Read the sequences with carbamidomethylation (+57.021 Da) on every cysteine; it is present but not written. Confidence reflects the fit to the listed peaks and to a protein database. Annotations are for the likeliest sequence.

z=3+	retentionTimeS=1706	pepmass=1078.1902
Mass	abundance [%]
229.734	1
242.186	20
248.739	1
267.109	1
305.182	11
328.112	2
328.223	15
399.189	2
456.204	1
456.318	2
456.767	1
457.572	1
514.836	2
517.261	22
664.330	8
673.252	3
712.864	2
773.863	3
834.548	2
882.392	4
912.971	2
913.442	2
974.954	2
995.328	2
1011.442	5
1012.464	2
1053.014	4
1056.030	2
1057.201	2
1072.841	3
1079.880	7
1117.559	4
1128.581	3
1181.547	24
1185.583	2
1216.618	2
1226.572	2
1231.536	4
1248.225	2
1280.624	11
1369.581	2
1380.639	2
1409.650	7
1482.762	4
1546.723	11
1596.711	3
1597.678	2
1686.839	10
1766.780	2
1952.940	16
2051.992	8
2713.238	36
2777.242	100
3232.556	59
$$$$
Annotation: 305.182: y3 +GTK, 517.261: y5 +PD, 664.330: y6 +F, 882.392: y8 +AM(ox), 1011.442: y9 +E, 1181.547: y11 +GI, 1280.624: y12 +V, 1409.650: y13 +E, 1546.723: y14 +H, 773.863: y14^2, 974.954: y18^2, 1053.014: y20^2 +GV, 2777.242: y26, 328.223: b3 +TLL, 456.318: b4 +K, 1185.583: b11, 1686.839: b16, 1952.940: b18 +HE, 2051.992: b19 +V, 1216.618: y12-64, 2713.238: y26-64, 712.864: b14-18^2, 3232.556: p, 242.186: internal LK, 267.109: internal HE, 328.112: internal PDD, 673.252: internal PDDVMD
Proposed sequence: TLLKPDDVMDGVASMIHEVGIEAM(ox)FPDGTK 0.90
Elemental formula: C140H226N34O47S3
Theoretical neutral mass: 3231.5502 Da
Share of listed intensity explained: 86%
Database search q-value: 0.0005
Protein's organism: Helicobacter pylori

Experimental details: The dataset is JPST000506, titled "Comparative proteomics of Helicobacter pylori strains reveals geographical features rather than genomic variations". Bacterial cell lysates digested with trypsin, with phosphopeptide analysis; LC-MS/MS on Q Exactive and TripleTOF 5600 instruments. Sample conditions: organism: Helicobacter pylori. Enzyme used for proteolysis: trypsin.